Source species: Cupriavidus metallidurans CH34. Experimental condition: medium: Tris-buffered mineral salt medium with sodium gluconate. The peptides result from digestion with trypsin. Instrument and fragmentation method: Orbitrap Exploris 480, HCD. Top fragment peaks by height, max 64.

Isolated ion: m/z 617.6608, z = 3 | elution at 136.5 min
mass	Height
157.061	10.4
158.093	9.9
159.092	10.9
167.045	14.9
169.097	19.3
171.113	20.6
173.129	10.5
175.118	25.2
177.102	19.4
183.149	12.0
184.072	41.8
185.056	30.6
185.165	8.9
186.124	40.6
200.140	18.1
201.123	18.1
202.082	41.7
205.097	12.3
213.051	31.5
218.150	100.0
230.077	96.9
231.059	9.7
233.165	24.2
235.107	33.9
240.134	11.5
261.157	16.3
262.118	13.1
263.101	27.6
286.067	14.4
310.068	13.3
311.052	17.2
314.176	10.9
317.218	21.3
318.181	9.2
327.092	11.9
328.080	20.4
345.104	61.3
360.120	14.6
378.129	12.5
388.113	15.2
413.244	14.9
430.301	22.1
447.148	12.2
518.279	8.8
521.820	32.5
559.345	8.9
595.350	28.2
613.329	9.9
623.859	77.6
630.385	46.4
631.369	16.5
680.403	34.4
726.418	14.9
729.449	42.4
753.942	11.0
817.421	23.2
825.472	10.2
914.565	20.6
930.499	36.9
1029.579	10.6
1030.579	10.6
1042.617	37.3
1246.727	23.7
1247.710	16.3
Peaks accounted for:
* 171.113 = int(LG)
* 177.102 = int(GF-CO)
* 200.140 = y2-H2O
* 201.123 = y2-NH3
* 202.082 = a2
* 205.097 = int(GF)
* 213.051 = b2-NH3
* 218.150 = y2
* 230.077 = b2
* 231.059 = int(DD)
* 233.165 = int(FL-CO)
* 235.107 = int(DF-CO)
* 261.157 = int(FL)
* 262.118 = int(GFG)
* 263.101 = int(DF)
* 317.218 = y3
* 318.181 = int(FLG)
* 327.092 = b3-H2O
* 328.080 = b3-NH3
* 345.104 = b3
* 378.129 = int(DDF)
* 430.301 = y4
* 521.820 = y10^2
* 559.345 = y5
* 595.350 = y11^2
* 623.859 = y12^2
* 630.385 = y6
* 680.403 = y13^2
* 729.449 = y7
* 753.942 = y14^2
* 817.421 = b15^2
* 914.565 = y8
* 1042.617 = y10
Best candidate: NDDFLGFGAK(+57.02)VAELVAK (probable)
Modified residues: carbamidomethylation on K10; Formula: C84H131N21O26; Precursor error: +1.7 ppm; Intensity explained: 66%; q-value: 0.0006; Observed mass: 1849.961 Da; Stretches of unproven order: N1-D2, G8-A9, A16-K17